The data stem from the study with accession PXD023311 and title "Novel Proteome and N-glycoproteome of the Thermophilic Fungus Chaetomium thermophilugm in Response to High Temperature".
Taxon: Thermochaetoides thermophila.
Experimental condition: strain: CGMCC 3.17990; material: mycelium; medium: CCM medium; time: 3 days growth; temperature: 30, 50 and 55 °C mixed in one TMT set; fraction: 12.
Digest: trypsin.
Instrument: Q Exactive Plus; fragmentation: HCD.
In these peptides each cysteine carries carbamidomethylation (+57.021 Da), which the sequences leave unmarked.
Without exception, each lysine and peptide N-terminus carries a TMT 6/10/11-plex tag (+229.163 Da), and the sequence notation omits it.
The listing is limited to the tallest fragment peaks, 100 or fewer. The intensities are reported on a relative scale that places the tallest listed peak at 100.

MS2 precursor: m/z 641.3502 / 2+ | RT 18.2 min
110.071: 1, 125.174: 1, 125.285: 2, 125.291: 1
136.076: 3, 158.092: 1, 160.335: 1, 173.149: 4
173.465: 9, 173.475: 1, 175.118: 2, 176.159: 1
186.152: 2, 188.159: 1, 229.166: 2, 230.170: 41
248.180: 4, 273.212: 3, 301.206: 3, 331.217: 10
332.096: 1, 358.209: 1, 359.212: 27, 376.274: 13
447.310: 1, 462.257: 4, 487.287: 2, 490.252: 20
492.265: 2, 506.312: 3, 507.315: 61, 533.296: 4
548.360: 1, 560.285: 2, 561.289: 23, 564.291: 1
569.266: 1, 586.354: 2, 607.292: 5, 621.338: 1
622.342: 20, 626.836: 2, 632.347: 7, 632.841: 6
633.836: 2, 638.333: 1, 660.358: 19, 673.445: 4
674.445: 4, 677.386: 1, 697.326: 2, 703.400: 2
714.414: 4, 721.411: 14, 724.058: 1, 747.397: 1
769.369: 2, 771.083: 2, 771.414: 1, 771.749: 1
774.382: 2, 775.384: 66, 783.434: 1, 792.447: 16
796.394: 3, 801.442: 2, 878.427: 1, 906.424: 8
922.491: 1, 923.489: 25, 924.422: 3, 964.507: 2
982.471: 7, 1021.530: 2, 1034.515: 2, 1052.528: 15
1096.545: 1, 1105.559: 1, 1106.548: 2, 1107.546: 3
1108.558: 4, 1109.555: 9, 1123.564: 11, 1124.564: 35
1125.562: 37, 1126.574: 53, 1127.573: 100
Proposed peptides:
#1 EMAVDMK | secure, 99%
PTMs: only the fixed ones; Molecular formula: C49[13C]8H98N10[15N]2O16S2; Theoretical neutral mass: 1280.6874 Da; Matched intensity: 49%; Precursor neutral mass: 1280.686 Da; Stretches of unproven order: none
What each peak is: 230.17: tag ion; 331.22: a_1; 359.21: b_1; 376.27: y_1; 490.25: b_2; 507.32: y_2; 533.30: a_3; 561.29: b_3; 622.34: y_3; 632.35: prec-H2O(2+); 632.84: prec-NH3(2+); 660.36: b_4; 703.40: y_4-H2O; 721.41: y_4; 775.38: b_5; 792.45: y_5; 878.43: a_6; 906.42: b_6; 923.49: y_6